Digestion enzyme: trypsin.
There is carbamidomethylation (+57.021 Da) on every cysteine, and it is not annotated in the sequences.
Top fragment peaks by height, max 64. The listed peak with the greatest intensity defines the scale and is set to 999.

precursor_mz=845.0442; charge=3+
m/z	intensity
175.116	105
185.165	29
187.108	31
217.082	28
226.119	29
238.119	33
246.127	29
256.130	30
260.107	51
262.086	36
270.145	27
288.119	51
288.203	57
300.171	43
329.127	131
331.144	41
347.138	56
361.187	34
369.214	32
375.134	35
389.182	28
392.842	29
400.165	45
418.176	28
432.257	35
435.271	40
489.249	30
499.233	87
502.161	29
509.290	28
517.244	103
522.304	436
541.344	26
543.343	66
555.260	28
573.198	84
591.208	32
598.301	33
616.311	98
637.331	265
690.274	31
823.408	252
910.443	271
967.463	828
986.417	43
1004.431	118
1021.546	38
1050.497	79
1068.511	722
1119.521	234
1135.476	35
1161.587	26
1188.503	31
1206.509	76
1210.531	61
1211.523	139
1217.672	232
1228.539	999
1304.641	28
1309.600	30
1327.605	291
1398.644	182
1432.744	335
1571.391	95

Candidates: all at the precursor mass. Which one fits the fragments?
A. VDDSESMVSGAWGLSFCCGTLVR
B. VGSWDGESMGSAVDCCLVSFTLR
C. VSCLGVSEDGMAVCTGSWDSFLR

C; VSCLGVSEDGMAVCTGSWDSFLR.

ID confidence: confident, 99%
Fragment assignments:
ion	m/z
y1+	175.12
b2+	187.11
internal SE	217.08
internal VC	260.11
internal CT	262.09
y2+	288.20
b3-H2O+	329.13
internal CLG	331.14
b3+	347.14
internal DGMA	375.13
internal SCLG	418.18
y3+	435.27
a5+	489.25
b5-H2O+	499.23
b5+	517.24
y4+	522.30
b6-H2O+	598.30
b6+	616.31
y5+	637.33
y6+	823.41
y7+	910.44
y8+	967.46
b10-H2O+	986.42
b10+	1004.43
y9-H2O+	1050.50
y9+	1068.51
b11+	1135.48
b12-H2O+	1188.50
b12+	1206.51
y10-H2O+	1210.53
y10-NH3+	1211.52
y10+	1228.54
y11-H2O+	1309.60
y11+	1327.61
y12+	1398.64